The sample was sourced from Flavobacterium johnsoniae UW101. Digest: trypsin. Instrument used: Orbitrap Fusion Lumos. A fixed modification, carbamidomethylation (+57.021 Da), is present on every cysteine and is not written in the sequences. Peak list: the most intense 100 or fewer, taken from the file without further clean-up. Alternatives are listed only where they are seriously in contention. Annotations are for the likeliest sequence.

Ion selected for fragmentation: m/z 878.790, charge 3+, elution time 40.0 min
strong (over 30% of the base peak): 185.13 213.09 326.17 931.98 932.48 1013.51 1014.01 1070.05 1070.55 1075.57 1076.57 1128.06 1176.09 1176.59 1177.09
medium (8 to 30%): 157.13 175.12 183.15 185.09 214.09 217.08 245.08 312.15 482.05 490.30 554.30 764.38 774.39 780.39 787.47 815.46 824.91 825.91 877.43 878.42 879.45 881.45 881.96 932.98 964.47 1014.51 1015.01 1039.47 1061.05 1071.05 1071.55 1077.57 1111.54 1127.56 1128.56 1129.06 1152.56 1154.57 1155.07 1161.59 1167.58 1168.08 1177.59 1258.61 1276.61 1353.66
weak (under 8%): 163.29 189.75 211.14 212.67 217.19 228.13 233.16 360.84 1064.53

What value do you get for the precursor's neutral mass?
2633.348 Da; that is (m/z − 1.00728) times 3.

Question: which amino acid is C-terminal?
R, arginine.

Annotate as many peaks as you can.
175.12 y1, 764.38 y7, 1075.57 y10, 774.39 y14^2+, 824.91 y15^2+, 881.45 y16^2+, 931.98 y17^2+, 1013.51 y18^2+, 1070.05 y19^2+, 1127.56 y20^2+, 1176.09 y21^2+, 185.13 b2, 1061.05 y19-H2O^2+, 1167.58 y21-NH3^2+, 157.13 a2, 183.15 PL-CO internal, 185.09 PD-CO internal, 211.14 PL internal, 213.09 PD internal, 312.15 VPD internal, 326.17 PDL internal, 214.09 PD internal M+1, 881.96 y16^2+ M+1, 932.48 y17^2+ M+1, 932.98 y17^2+ M+2, 1014.01 y18^2+ M+1, 1014.51 y18^2+ M+2, 1015.01 y18^2+ M+3, 1070.55 y19^2+ M+1, 1071.05 y19^2+ M+2, 1071.55 y19^2+ M+3, 1076.57 y10 M+1, 1077.57 y10 M+2, 1128.06 y20^2+ M+1, 1128.56 y20^2+ M+2, 1129.06 y20^2+ M+3, 1168.08 y21-NH3^2+ M+1, 1176.59 y21^2+ M+1, 1177.09 y21^2+ M+2, 1177.59 y21^2+ M+3

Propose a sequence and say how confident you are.
#1 LAVPDLYTLTNSRDPLTSSNTLSR | 0.99